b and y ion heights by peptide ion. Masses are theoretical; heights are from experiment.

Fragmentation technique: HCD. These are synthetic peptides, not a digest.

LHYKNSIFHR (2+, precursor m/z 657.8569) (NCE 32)
175.119 = 190 <y(1)>
251.150 = 1000 <b(2)>
312.178 = 60 <y(2)>
414.214 = 300 <b(3)>
459.246 = 70 <y(3)>
532.785 = 80 <y(8)++>
542.309 = 20 <b(4)>
572.330 = 30 <y(4)>
601.315 = 480 <y(9)++>
659.362 = 110 <y(5)>
773.405 = 330 <y(6)>
901.500 = 470 <y(7)>
1003.536 = 20 <b(8)>
1064.564 = 960 <y(8)>
1140.595 = 20 <b(9)>
1201.623 = 20 <y(9)>

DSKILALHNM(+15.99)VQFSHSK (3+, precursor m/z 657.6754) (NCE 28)
147.113 = 600 <y(1)>
234.145 = 300 <y(2)>
331.161 = 200 <b(3)>
444.245 = 300 <b(4)>
547.258 = 100 <y(9)++>
570.298 = 100 <b(10)++>
605.304 = 200 <y(5)>
615.788 = 300 <y(10)++>
672.330 = 200 <y(11)++>
707.848 = 300 <y(12)++>
733.363 = 200 <y(6)>
764.390 = 1000 <y(13)++>
820.932 = 1000 <y(14)++>
869.441 = 100 <b(15)++>
1093.510 = 100 <y(9)>

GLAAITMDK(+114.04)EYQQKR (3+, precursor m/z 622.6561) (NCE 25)
171.113 = 220 <b(2)>
175.119 = 30 <y(1)>
242.150 = 240 <b(3)>
303.214 = 10 <y(2)>
313.187 = 160 <b(4)>
426.271 = 40 <b(5)>
431.272 = 10 <y(3)>
547.291 = 40 <y(7)++>
559.331 = 20 <y(4)>
604.805 = 80 <y(8)++>
670.325 = 190 <y(9)++>
720.849 = 840 <y(10)++>
722.394 = 30 <y(5)>
777.391 = 690 <y(11)++>
812.909 = 680 <y(12)++>
848.428 = 1000 <y(13)++>
851.437 = 20 <y(6)>
1093.575 = 20 <y(7)>
1208.602 = 10 <y(8)>

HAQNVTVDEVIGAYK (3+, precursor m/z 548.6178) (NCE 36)
147.113 = 190 <y(1)>
209.103 = 270 <b(2)>
226.106 = 40 <b(4)++>
275.640 = 60 <b(5)++>
310.176 = 350 <y(2)>
326.164 = 260 <b(6)++>
337.162 = 210 <b(3)>
381.213 = 150 <y(3)>
438.235 = 690 <y(4)>
451.205 = 1000 <b(4)>
550.273 = 440 <b(5)>
551.319 = 470 <y(5)>
650.387 = 240 <y(6)>
750.389 = 50 <b(7)>
779.430 = 160 <y(7)>
865.416 = 110 <b(8)>
894.457 = 420 <y(8)>
993.525 = 170 <y(9)>
994.459 = 110 <b(9)>
1093.527 = 20 <b(10)>
1094.573 = 60 <y(10)>

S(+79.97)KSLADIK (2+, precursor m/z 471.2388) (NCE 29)
147.113 = 290 <y(1)>
260.197 = 1000 <y(2)>
375.224 = 50 <y(3)>
387.740 = 20 <y(7)++>
446.261 = 60 <y(4)>
559.345 = 160 <y(5)>
646.377 = 520 <y(6)>
682.281 = 40 <b(6)>

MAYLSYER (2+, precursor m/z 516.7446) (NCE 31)
175.119 = 140 <y(1)>
203.085 = 380 <b(2)>
304.162 = 30 <y(2)>
366.148 = 240 <b(3)>
415.706 = 20 <y(6)++>
467.225 = 110 <y(3)>
554.257 = 910 <y(4)>
667.341 = 680 <y(5)>
830.404 = 1000 <y(6)>
901.441 = 580 <y(7)>

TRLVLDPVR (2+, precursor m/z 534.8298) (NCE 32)
175.119 = 150 <y(1)>
258.156 = 20 <b(2)>
371.240 = 950 <y(3)>
486.267 = 10 <y(4)>
583.393 = 20 <b(5)>
599.351 = 40 <y(5)>
698.420 = 1000 <y(6)>
795.472 = 10 <b(7)>
811.504 = 70 <y(7)>
894.541 = 40 <b(8)>

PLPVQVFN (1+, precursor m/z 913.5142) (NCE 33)
133.061 = 90 <y(1)>
211.144 = 940 <b(2)>
280.129 = 440 <y(2)>
308.197 = 600 <b(3)>
407.265 = 510 <b(4)>
507.256 = 300 <y(4)>
535.324 = 940 <b(5)>
634.392 = 830 <b(6)>
703.377 = 1000 <y(6)>
781.461 = 200 <b(7)>
816.461 = 140 <y(7)>

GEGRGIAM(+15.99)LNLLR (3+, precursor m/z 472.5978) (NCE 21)
175.119 = 100 <y(1)>
187.071 = 160 <b(2)>
258.169 = 40 <y(4)++>
285.653 = 40 <b(6)++>
288.203 = 230 <y(2)>
314.711 = 110 <y(5)++>
321.172 = 100 <b(7)++>
388.228 = 240 <y(6)++>
394.690 = 740 <b(8)++>
400.194 = 20 <b(4)>
401.287 = 450 <y(3)>
423.747 = 190 <y(7)++>
508.253 = 180 <b(10)++>
515.330 = 1000 <y(4)>
564.795 = 120 <b(11)++>
570.299 = 250 <b(6)>
586.850 = 10 <y(10)++>
615.361 = 890 <y(11)++>
621.337 = 20 <b(12)++>
628.414 = 780 <y(5)>
641.337 = 370 <b(7)>
775.449 = 150 <y(6)>
788.372 = 330 <b(8)>
846.487 = 90 <y(7)>
901.456 = 50 <b(9)>
1015.499 = 20 <b(10)>

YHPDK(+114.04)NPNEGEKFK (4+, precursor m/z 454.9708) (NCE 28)
147.113 = 70 <y(1)>
294.181 = 40 <y(2)>
301.130 = 720 <b(2)>
304.674 = 50 <y(5)++>
316.831 = 160 <y(8)+++>
378.177 = 40 <b(5)++>
398.182 = 50 <b(3)>
422.276 = 50 <y(3)>
426.217 = 50 <y(7)++>
435.199 = 50 <b(6)++>
435.558 = 50 <y(10)+++>
473.900 = 20 <y(11)+++>
474.743 = 1000 <y(8)++>
506.251 = 270 <y(12)+++>
513.209 = 60 <b(4)>
531.764 = 150 <y(9)++>
608.340 = 160 <y(5)>
737.383 = 130 <y(6)>
755.347 = 80 <b(5)>
851.426 = 80 <y(7)>
869.390 = 20 <b(6)>
948.479 = 30 <y(8)>

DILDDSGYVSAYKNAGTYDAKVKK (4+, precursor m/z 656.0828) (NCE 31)
147.113 = 80 <y(1)>
229.118 = 1000 <b(2)>
275.208 = 70 <y(2)>
287.208 = 30 <y(5)++>
342.202 = 70 <b(3)>
374.276 = 70 <y(3)>
426.253 = 40 <y(7)++>
457.229 = 20 <b(4)>
476.777 = 20 <y(8)++>
502.371 = 20 <y(4)>
505.287 = 40 <y(9)++>
540.806 = 30 <y(10)++>
548.630 = 40 <y(15)+++>
573.408 = 100 <y(5)>
581.653 = 30 <y(16)+++>
597.828 = 40 <y(11)++>
636.007 = 40 <y(17)+++>
655.014 = 90 <y(18)+++>
661.875 = 90 <y(12)++>
684.025 = 90 <y(19)+++>
688.435 = 50 <y(6)>
722.367 = 180 <y(20)+++>
743.407 = 110 <y(13)++>
760.710 = 250 <y(21)+++>
778.925 = 140 <y(14)++>
798.404 = 320 <y(22)+++>
822.441 = 740 <y(15)++>
851.499 = 80 <y(7)>
871.975 = 550 <y(16)++>
952.546 = 40 <y(8)>
953.507 = 170 <y(17)++>
982.018 = 270 <y(18)++>
1009.568 = 130 <y(9)>
1025.534 = 200 <y(19)++>
1080.605 = 50 <y(10)>
1083.047 = 250 <y(20)++>
1140.561 = 190 <y(21)++>
1194.648 = 60 <y(11)>

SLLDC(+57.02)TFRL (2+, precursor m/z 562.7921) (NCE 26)
132.102 = 30 <y(1)>
201.123 = 600 <b(2)>
288.203 = 50 <y(2)>
314.207 = 110 <b(3)>
348.679 = 50 <y(5)++>
406.192 = 20 <y(6)++>
429.234 = 50 <b(4)>
435.271 = 70 <y(3)>
462.734 = 320 <y(7)++>
497.245 = 40 <b(8)++>
519.276 = 50 <y(8)++>
536.319 = 130 <y(4)>
696.350 = 340 <y(5)>
811.377 = 1000 <y(6)>
924.461 = 1000 <y(7)>

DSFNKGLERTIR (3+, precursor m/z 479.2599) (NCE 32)
175.119 = 155 <y(1)>
203.066 = 141 <b(2)>
273.180 = 70 <y(4)++>
288.203 = 14 <y(2)>
337.701 = 14 <y(5)++>
389.251 = 42 <y(3)>
394.243 = 28 <y(6)++>
422.754 = 578 <y(7)++>
486.801 = 479 <y(8)++>
543.823 = 1000 <y(9)++>
545.352 = 14 <y(4)>
574.788 = 14 <b(10)++>
617.357 = 578 <y(10)++>
660.873 = 70 <y(11)++>

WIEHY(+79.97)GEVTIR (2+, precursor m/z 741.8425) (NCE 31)
175.119 = 350 <y(1)>
288.203 = 90 <y(2)>
300.171 = 180 <b(2)>
389.251 = 210 <y(3)>
429.213 = 70 <b(3)>
488.319 = 210 <y(4)>
527.740 = 1000 <y(8)++>
566.272 = 140 <b(4)>
592.261 = 630 <y(9)++>
617.362 = 60 <y(5)>
648.803 = 550 <y(10)++>
674.383 = 580 <y(6)>
809.302 = 110 <b(5)>
866.323 = 20 <b(6)>
917.413 = 700 <y(7)>
995.366 = 120 <b(7)>
1054.472 = 510 <y(8)>
1094.434 = 80 <b(8)>
1183.514 = 240 <y(9)>
1195.482 = 40 <b(9)>
1296.598 = 70 <y(10)>
1308.566 = 20 <b(10)>